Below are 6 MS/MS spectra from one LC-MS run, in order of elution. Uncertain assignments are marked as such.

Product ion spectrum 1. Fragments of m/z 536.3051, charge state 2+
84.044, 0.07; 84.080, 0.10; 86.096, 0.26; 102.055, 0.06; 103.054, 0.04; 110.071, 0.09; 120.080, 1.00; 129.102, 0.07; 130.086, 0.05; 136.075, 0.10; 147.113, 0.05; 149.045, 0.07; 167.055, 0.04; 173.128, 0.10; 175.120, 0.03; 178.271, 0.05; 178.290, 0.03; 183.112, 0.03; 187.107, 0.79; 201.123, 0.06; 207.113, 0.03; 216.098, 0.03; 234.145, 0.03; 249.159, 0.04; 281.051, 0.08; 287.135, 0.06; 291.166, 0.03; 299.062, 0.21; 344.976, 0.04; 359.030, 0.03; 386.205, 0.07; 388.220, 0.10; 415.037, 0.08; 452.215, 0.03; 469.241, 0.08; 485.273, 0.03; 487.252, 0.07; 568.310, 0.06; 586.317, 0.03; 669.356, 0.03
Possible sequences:
  TVTNAVVTVPA [80%]
  something else [20%]
Peak identities:
84.044, 0.07 [unassigned]; 84.080, 0.10 [unassigned]; 86.096, 0.26 [unassigned]; 102.055, 0.06 [unassigned]; 103.054, 0.04 [unassigned]; 110.071, 0.09 [unassigned]; 120.080, 1.00 [unassigned]; 129.102, 0.07 [unassigned]; 130.086, 0.05 [unassigned]; 136.075, 0.10 [unassigned]; 147.113, 0.05 [unassigned]; 149.045, 0.07 [unassigned]; 167.055, 0.04 [unassigned]; 173.128, 0.10 [a2]; 175.120, 0.03 [unassigned]; 178.271, 0.05 [unassigned]; 178.290, 0.03 [unassigned]; 183.112, 0.03 [b2-H2O]; 187.107, 0.79 [y2]; 201.123, 0.06 [b2]; 207.113, 0.03 [unassigned]; 216.098, 0.03 [unassigned]; 234.145, 0.03 [unassigned]; 249.159, 0.04 [unassigned]; 281.051, 0.08 [unassigned]; 287.135, 0.06 [int TNA]; 291.166, 0.03 [unassigned]; 299.062, 0.21 [unassigned]; 344.976, 0.04 [unassigned]; 359.030, 0.03 [unassigned]; 386.205, 0.07 [int VTNA]; 388.220, 0.10 [unassigned]; 415.037, 0.08 [unassigned]; 452.215, 0.03 [unassigned]; 469.241, 0.08 [b5-H2O]; 485.273, 0.03 [unassigned]; 487.252, 0.07 [b5]; 568.310, 0.06 [b6-H2O]; 586.317, 0.03 [b6]; 669.356, 0.03 [unassigned]

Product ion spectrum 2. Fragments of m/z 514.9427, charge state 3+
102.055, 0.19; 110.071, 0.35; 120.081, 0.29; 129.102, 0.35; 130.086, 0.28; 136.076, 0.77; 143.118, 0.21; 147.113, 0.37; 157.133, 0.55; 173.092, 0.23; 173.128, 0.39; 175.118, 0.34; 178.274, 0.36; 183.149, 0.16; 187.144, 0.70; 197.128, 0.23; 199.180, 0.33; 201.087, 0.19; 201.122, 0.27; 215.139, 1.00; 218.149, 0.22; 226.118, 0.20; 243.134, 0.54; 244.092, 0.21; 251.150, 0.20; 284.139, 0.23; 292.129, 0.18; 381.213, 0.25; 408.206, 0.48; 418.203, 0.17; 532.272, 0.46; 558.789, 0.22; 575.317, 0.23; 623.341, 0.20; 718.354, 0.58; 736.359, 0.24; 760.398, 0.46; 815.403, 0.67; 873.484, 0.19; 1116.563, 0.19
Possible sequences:
  LEAIDQLHLEYAK [99%]
Modified residues: none
Backbone bonds with an ion: 8 of 12
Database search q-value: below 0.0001
Peak identities:
102.055, 0.19 [E immonium]; 110.071, 0.35 [H immonium]; 120.081, 0.29 [unassigned]; 129.102, 0.35 [y1-H2O]; 130.086, 0.28 [y1-NH3]; 136.076, 0.77 [Y immonium]; 143.118, 0.21 [unassigned]; 147.113, 0.37 [y1]; 157.133, 0.55 [unassigned]; 173.092, 0.23 [unassigned]; 173.128, 0.39 [unassigned]; 175.118, 0.34 [unassigned]; 178.274, 0.36 [unassigned]; 183.149, 0.16 [unassigned]; 187.144, 0.70 [unassigned]; 197.128, 0.23 [unassigned]; 199.180, 0.33 [unassigned]; 201.087, 0.19 [unassigned]; 201.122, 0.27 [y2-NH3]; 215.139, 1.00 [a2]; 218.149, 0.22 [y2]; 226.118, 0.20 [unassigned]; 243.134, 0.54 [b2]; 244.092, 0.21 [unassigned]; 251.150, 0.20 [unassigned]; 284.139, 0.23 [unassigned]; 292.129, 0.18 [unassigned]; 381.213, 0.25 [y3]; 408.206, 0.48 [unassigned]; 418.203, 0.17 [unassigned]; 532.272, 0.46 [unassigned]; 558.789, 0.22 [y9²⁺]; 575.317, 0.23 [unassigned]; 623.341, 0.20 [y5]; 718.354, 0.58 [unassigned]; 736.359, 0.24 [unassigned]; 760.398, 0.46 [y6]; 815.403, 0.67 [unassigned]; 873.484, 0.19 [y7]; 1116.563, 0.19 [y9]

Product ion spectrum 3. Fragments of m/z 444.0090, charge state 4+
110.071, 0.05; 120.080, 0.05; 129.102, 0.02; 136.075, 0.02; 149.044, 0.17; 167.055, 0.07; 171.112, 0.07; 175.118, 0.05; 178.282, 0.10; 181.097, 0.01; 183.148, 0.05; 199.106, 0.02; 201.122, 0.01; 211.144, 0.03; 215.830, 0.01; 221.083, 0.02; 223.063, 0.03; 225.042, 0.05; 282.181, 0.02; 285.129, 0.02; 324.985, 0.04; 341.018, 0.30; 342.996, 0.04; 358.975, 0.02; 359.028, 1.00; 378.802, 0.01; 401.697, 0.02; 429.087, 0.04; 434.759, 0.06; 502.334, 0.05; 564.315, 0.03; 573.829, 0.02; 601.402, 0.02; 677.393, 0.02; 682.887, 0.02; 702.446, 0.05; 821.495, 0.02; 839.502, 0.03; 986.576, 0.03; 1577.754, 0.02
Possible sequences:
  PTPLALGHFHTVTLLR [99%]
Modified residues: none
Backbone bonds with an ion: 8 of 15
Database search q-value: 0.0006
Peak identities:
110.071, 0.05 [H immonium]; 120.080, 0.05 [F immonium]; 129.102, 0.02 [unassigned]; 136.075, 0.02 [unassigned]; 149.044, 0.17 [unassigned]; 167.055, 0.07 [unassigned]; 171.112, 0.07 [a2]; 175.118, 0.05 [y1]; 178.282, 0.10 [unassigned]; 181.097, 0.01 [b2-H2O]; 183.148, 0.05 [unassigned]; 199.106, 0.02 [b2]; 201.122, 0.01 [unassigned]; 211.144, 0.03 [unassigned]; 215.830, 0.01 [unassigned]; 221.083, 0.02 [unassigned]; 223.063, 0.03 [unassigned]; 225.042, 0.05 [unassigned]; 282.181, 0.02 [unassigned]; 285.129, 0.02 [unassigned]; 324.985, 0.04 [unassigned]; 341.018, 0.30 [unassigned]; 342.996, 0.04 [unassigned]; 358.975, 0.02 [unassigned]; 359.028, 1.00 [unassigned]; 378.802, 0.01 [unassigned]; 401.697, 0.02 [unassigned]; 429.087, 0.04 [unassigned]; 434.759, 0.06 [unassigned]; 502.334, 0.05 [y4]; 564.315, 0.03 [unassigned]; 573.829, 0.02 [unassigned]; 601.402, 0.02 [y5]; 677.393, 0.02 [unassigned]; 682.887, 0.02 [y12²⁺]; 702.446, 0.05 [y6]; 821.495, 0.02 [y7-H2O]; 839.502, 0.03 [y7]; 986.576, 0.03 [y8]; 1577.754, 0.02 [unassigned]

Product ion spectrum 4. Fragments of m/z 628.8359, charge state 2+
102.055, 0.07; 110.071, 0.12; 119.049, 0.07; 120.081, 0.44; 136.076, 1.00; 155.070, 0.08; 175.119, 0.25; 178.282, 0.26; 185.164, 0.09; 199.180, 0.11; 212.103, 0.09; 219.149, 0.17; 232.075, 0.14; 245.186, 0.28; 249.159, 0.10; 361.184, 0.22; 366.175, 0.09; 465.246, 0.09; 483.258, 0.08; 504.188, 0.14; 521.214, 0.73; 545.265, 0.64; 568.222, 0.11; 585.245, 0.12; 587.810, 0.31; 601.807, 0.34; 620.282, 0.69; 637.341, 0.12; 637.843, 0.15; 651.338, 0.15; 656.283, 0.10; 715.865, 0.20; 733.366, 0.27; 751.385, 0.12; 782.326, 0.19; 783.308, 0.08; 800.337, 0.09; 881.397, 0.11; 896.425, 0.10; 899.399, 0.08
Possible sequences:
  AC(+57.02)ANPAAGSVILL [99%]
Modified residues: carbamidomethylation on C2
Backbone bonds with an ion: 6 of 12
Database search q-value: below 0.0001
Peak identities:
102.055, 0.07 [unassigned]; 110.071, 0.12 [unassigned]; 119.049, 0.07 [unassigned]; 120.081, 0.44 [unassigned]; 136.076, 1.00 [unassigned]; 155.070, 0.08 [unassigned]; 175.119, 0.25 [unassigned]; 178.282, 0.26 [unassigned]; 185.164, 0.09 [unassigned]; 199.180, 0.11 [unassigned]; 212.103, 0.09 [unassigned]; 219.149, 0.17 [unassigned]; 232.075, 0.14 [b2]; 245.186, 0.28 [y2]; 249.159, 0.10 [unassigned]; 361.184, 0.22 [unassigned]; 366.175, 0.09 [unassigned]; 465.246, 0.09 [unassigned]; 483.258, 0.08 [unassigned]; 504.188, 0.14 [unassigned]; 521.214, 0.73 [unassigned]; 545.265, 0.64 [unassigned]; 568.222, 0.11 [b6-NH3]; 585.245, 0.12 [b6]; 587.810, 0.31 [unassigned]; 601.807, 0.34 [unassigned]; 620.282, 0.69 [unassigned]; 637.341, 0.12 [unassigned]; 637.843, 0.15 [unassigned]; 651.338, 0.15 [unassigned]; 656.283, 0.10 [b7]; 715.865, 0.20 [unassigned]; 733.366, 0.27 [unassigned]; 751.385, 0.12 [unassigned]; 782.326, 0.19 [b9-H2O]; 783.308, 0.08 [b9-NH3]; 800.337, 0.09 [b9]; 881.397, 0.11 [b10-H2O]; 896.425, 0.10 [unassigned]; 899.399, 0.08 [b10]

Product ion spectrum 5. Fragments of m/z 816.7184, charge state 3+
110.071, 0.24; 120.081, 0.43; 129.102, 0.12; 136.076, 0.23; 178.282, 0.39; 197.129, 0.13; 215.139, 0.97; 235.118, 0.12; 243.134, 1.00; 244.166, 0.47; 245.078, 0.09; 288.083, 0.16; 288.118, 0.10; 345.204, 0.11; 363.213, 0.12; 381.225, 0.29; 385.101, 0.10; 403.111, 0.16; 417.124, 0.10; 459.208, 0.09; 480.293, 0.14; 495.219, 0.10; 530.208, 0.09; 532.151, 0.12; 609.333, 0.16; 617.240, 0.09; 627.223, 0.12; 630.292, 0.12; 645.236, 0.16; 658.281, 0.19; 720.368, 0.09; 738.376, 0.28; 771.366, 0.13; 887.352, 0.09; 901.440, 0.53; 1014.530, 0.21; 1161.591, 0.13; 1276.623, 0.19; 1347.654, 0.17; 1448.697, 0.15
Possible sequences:
  IEIDN(+0.98)GDELTADFLYEEVHPK [90%]
Modified residues: deamidation on N5
Backbone bonds with an ion: 13 of 20
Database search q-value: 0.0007
Peak identities:
110.071, 0.24 [H immonium]; 120.081, 0.43 [F immonium]; 129.102, 0.12 [y1-H2O]; 136.076, 0.23 [Y immonium]; 178.282, 0.39 [unassigned]; 197.129, 0.13 [unassigned]; 215.139, 0.97 [a2]; 235.118, 0.12 [int HP]; 243.134, 1.00 [b2]; 244.166, 0.47 [y2]; 245.078, 0.09 [int DE]; 288.083, 0.16 [int DN(+0.98)G]; 288.118, 0.10 [int TAD]; 345.204, 0.11 [unassigned]; 363.213, 0.12 [y3-H2O]; 381.225, 0.29 [y3]; 385.101, 0.10 [unassigned]; 403.111, 0.16 [int DN(+0.98)GD]; 417.124, 0.10 [int N(+0.98)GDE]; 459.208, 0.09 [int DELT]; 480.293, 0.14 [y4]; 495.219, 0.10 [int EEVH]; 530.208, 0.09 [unassigned]; 532.151, 0.12 [unassigned]; 609.333, 0.16 [y5]; 617.240, 0.09 [unassigned]; 627.223, 0.12 [unassigned]; 630.292, 0.12 [y10-NH3²⁺]; 645.236, 0.16 [unassigned]; 658.281, 0.19 [unassigned]; 720.368, 0.09 [y6-H2O]; 738.376, 0.28 [y6]; 771.366, 0.13 [unassigned]; 887.352, 0.09 [b8]; 901.440, 0.53 [y7]; 1014.530, 0.21 [y8]; 1161.591, 0.13 [y9]; 1276.623, 0.19 [y10]; 1347.654, 0.17 [y11]; 1448.697, 0.15 [y12]

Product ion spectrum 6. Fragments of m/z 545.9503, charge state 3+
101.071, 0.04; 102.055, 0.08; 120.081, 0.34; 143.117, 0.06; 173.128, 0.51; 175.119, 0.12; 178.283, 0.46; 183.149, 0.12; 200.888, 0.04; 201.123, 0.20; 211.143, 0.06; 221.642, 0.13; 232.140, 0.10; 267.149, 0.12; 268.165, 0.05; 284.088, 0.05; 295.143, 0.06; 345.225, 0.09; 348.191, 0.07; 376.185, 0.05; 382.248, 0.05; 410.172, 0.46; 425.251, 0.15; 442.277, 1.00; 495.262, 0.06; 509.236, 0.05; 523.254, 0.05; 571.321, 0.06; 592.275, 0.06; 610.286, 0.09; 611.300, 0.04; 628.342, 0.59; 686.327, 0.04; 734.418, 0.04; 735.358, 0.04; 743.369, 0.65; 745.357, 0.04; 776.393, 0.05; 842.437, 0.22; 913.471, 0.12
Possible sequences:
  TVFFDIAVDGEPLGR [99%]
Modified residues: none
Backbone bonds with an ion: 13 of 14
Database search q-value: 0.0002
Peak identities:
101.071, 0.04 [unassigned]; 102.055, 0.08 [E immonium]; 120.081, 0.34 [F immonium]; 143.117, 0.06 [unassigned]; 173.128, 0.51 [a2]; 175.119, 0.12 [y1]; 178.283, 0.46 [unassigned]; 183.149, 0.12 [int PL-CO]; 200.888, 0.04 [unassigned]; 201.123, 0.20 [b2]; 211.143, 0.06 [int PL]; 221.642, 0.13 [y4²⁺]; 232.140, 0.10 [y2]; 267.149, 0.12 [int FF-CO]; 268.165, 0.05 [int PLG]; 284.088, 0.05 [unassigned]; 295.143, 0.06 [int FF]; 345.225, 0.09 [y3]; 348.191, 0.07 [b3]; 376.185, 0.05 [int FDI]; 382.248, 0.05 [unassigned]; 410.172, 0.46 [int FFD]; 425.251, 0.15 [y4-NH3]; 442.277, 1.00 [y4]; 495.262, 0.06 [b4]; 509.236, 0.05 [int VFFD]; 523.254, 0.05 [int FFDI]; 571.321, 0.06 [y5]; 592.275, 0.06 [b5-H2O]; 610.286, 0.09 [b5]; 611.300, 0.04 [unassigned]; 628.342, 0.59 [y6]; 686.327, 0.04 [unassigned]; 734.418, 0.04 [unassigned]; 735.358, 0.04 [unassigned]; 743.369, 0.65 [y7]; 745.357, 0.04 [unassigned]; 776.393, 0.05 [b7-H2O]; 842.437, 0.22 [y8]; 913.471, 0.12 [y9]

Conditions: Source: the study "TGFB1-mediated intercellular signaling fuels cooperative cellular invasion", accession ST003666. Taxon: Homo sapiens. The study asks how leader and follower cell subpopulations, isolated from a collectively invading cancer cell population by image-guided selection (SaGA), communicate during cooperative invasion. Conditioned media from the two subpopulations were compared by label-free proteomics to define differences in their secreted proteins. Sample details: material: conditioned medium; strain: follower subpopulation. The peptides come from proteins digested with trypsin. Note that the data were acquired on Thermo Orbitrap Fusion Lumos Tribrid with HCD fragmentation.